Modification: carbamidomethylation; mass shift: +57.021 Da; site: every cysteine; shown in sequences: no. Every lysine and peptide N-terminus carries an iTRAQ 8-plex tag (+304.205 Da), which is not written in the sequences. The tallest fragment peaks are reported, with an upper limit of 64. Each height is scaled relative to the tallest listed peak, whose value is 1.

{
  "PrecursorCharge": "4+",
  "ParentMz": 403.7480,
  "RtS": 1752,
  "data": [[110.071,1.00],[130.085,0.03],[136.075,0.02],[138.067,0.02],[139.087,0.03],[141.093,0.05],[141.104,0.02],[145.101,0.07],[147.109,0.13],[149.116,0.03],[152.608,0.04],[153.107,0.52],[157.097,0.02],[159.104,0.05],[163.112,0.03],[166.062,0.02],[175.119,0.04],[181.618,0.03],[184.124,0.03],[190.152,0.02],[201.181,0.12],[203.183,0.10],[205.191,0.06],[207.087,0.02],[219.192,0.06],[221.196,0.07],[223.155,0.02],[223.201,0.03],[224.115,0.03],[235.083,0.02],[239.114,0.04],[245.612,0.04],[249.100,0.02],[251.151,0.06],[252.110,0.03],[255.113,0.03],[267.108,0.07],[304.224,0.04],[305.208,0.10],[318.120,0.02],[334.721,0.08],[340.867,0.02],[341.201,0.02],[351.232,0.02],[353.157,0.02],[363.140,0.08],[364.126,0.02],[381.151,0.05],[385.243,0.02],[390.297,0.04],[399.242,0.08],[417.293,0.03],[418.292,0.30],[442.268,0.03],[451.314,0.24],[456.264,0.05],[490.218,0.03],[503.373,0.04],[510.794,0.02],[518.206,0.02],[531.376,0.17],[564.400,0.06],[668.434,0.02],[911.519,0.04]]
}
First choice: LLHENHLK (very high, 99%)
Modifications: only the fixed ones
Calculated monoisotopic mass: 1610.9718 Da
Error: -5.5 ppm
Cleavages seen: 7 of 7
Precursor neutral mass: 1610.963 Da
Residues the ladder does not order: none
Fragment ions:
imm H: 110.071
int LH-CO: 223.155
int HE-CO: 239.114
int LH: 251.151
int HE: 267.108
intact tag: 305.208
b3++: 334.721
y3++: 351.232
int HEN-H2O: 363.140
int HEN: 381.151
a1: 390.297
b4++: 399.242
b1: 418.292
y1: 451.314
b5++: 456.264
int HENH: 518.206
b2: 531.376
y2: 564.400
b3: 668.434
b5: 911.519

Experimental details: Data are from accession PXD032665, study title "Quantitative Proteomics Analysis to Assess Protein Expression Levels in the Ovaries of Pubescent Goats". The sample is from Capra hircus. Sample conditions: strain: Anhui white goat; material: ovary; itraq mix: prepubertal and pubertal ovaries. Protease used: trypsin. The instrument used was Q Exactive HF.